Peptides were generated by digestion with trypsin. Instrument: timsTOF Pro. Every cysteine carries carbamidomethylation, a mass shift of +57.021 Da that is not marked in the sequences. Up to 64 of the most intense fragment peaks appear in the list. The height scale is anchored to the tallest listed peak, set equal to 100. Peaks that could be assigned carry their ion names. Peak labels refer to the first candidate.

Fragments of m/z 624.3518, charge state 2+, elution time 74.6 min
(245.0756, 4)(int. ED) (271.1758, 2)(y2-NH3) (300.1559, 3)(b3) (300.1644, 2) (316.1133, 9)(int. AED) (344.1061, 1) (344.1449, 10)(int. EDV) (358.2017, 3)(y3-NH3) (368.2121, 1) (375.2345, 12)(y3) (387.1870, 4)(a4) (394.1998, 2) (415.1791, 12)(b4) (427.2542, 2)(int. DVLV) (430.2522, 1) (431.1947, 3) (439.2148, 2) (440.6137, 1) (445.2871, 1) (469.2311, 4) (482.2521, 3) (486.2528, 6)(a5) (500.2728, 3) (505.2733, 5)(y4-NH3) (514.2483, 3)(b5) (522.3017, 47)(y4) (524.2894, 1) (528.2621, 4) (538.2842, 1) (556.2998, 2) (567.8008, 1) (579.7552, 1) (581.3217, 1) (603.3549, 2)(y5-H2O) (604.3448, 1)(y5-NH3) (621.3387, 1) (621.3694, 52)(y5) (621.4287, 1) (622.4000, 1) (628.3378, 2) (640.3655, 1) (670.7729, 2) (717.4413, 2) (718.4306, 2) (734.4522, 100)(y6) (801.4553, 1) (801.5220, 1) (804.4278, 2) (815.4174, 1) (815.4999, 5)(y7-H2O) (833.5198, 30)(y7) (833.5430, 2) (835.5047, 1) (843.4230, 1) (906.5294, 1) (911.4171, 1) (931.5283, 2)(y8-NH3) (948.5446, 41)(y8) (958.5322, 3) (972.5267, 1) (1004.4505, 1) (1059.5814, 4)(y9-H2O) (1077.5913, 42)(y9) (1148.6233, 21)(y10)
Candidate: VAEDVLVFSLR
Est. probability: 99%
Modified residues: none
Formula: C57H94N14O17
Calculated monoisotopic mass: 1246.6921 Da
Error: -2.5 ppm
Explained intensity: 86%
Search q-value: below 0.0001
Order taken from the database: S9-R11